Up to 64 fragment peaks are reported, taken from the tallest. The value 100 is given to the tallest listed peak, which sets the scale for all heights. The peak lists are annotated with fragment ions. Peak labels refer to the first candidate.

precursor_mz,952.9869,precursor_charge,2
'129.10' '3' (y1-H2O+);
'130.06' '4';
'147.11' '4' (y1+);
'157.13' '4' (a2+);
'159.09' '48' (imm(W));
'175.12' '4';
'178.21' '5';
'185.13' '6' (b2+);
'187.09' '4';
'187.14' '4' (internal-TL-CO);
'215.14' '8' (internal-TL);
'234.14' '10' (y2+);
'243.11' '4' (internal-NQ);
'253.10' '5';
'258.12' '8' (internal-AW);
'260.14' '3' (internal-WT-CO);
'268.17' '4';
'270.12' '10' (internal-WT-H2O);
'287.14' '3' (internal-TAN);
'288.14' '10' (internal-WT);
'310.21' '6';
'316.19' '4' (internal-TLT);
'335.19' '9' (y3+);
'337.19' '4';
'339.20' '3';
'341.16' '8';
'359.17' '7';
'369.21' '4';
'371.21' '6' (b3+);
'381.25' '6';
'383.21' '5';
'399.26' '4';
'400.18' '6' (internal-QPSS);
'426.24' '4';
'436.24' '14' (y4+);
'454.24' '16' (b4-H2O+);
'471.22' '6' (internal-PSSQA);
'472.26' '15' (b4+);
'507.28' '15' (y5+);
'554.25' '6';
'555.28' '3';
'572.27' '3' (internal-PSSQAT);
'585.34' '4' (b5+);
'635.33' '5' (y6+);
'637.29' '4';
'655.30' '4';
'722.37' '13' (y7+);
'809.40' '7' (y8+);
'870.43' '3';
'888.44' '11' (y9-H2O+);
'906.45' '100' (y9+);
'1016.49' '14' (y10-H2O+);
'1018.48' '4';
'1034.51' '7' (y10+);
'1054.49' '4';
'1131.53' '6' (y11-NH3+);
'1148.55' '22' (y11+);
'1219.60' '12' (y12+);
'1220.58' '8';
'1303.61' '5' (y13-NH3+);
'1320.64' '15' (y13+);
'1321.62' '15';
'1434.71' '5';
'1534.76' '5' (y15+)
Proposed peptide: LAWTLTANQPSSQATTSK 99%
Elemental formula: C82H133N23O29; Calculated mass: 1903.9640 Da; Error: -2.5 ppm; Explained intensity: 77%; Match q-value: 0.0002; Neutral mass: 1903.959 Da

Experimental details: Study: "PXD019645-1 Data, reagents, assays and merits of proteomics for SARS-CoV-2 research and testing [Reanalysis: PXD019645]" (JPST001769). Proteins were proteolysed with trypsin. Mass spectrometer: Orbitrap Fusion Lumos.